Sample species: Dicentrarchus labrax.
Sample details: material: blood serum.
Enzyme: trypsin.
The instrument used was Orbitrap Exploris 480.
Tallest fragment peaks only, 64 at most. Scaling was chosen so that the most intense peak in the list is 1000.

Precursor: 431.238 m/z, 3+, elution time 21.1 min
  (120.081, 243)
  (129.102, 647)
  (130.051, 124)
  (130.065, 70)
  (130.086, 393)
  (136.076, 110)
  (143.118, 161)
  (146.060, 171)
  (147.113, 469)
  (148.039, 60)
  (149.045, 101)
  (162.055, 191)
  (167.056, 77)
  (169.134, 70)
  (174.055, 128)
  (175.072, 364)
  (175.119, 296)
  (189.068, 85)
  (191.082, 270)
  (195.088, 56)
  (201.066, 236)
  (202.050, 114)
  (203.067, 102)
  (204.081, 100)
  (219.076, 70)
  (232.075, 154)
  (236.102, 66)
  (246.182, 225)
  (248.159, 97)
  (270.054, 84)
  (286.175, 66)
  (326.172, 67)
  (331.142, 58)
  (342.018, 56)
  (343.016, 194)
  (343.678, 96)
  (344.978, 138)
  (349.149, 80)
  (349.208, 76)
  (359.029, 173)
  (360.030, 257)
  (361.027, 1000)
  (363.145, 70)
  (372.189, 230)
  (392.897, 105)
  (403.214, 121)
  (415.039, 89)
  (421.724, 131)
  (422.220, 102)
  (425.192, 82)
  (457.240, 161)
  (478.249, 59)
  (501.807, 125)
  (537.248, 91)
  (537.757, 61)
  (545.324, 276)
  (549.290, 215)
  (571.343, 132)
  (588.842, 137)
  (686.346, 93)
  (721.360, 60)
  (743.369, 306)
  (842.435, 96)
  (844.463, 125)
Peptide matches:
1) DSSFRKPVEVK [99%]
Modified residues: none; Elemental formula: C57H94N16O18; Monoisotopic mass: 1290.6932 Da; Bond coverage: 6 of 10
Peaks accounted for: F immonium = 120.081, y1-H2O = 129.102, y1-NH3 = 130.086, y1 = 147.113, a2 = 175.072, b2 = 203.067, y2 = 246.182, y5++ = 286.175, int(PVE) = 326.172, y10+++ = 392.897, y8++ = 501.807, y9++ = 545.324, y5 = 571.343, y10++ = 588.842, b6 = 721.360